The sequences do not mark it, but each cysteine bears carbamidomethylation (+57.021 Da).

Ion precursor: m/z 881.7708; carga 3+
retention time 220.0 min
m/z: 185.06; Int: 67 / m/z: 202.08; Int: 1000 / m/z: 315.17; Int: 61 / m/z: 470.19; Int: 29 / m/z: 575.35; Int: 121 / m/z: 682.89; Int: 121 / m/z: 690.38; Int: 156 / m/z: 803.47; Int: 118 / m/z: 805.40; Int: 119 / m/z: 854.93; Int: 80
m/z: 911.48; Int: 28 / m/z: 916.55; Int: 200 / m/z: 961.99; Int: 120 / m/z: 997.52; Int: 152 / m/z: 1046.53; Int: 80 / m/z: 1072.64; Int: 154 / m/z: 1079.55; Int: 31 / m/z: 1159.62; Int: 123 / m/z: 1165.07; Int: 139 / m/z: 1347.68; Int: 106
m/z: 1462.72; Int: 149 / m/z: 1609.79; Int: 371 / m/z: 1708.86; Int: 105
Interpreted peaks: b2-NH3+ 185.06; b2+ 202.08; b3+ 315.17; b5-NH3+ 470.19; y5+ 575.35; y6+ 690.38; y7+ 803.47; y14++ 805.40; y15++ 854.93; y16++ 911.48; y8+ 916.55; y17++ 961.99; y18++ 997.52; y10+ 1072.64; y21++ 1165.07; y12+ 1347.68; y13+ 1462.72; y14+ 1609.79; y15+ 1708.86
Ranking:
#1 SNLGDYATLVFDCDGVLLDSNKVK	0.99
PTMs: only the fixed ones
Chemical formula: C115H183N29O40S
Monoisotopic mass: 2642.2898 Da
Bond coverage: 14 of 23
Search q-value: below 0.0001
Protein: phosphoglycolate phosphatase (PP_1789, Q88LY7)
Residues whose order the peaks leave open: S1-N2, G4-Y6, C13-D14, G15-V16, S20-K24

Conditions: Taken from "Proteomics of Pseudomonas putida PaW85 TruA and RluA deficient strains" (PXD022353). The material is from Pseudomonas putida KT2440. Sample details: strain: PaW85 (KT2440 isogenic); material: whole cells; genotype: rluA deletion; medium: M9 glucose + casamino acids; time: mid-log phase. Protease used: trypsin. Measurements were performed with LTQ Orbitrap XL as the instrument.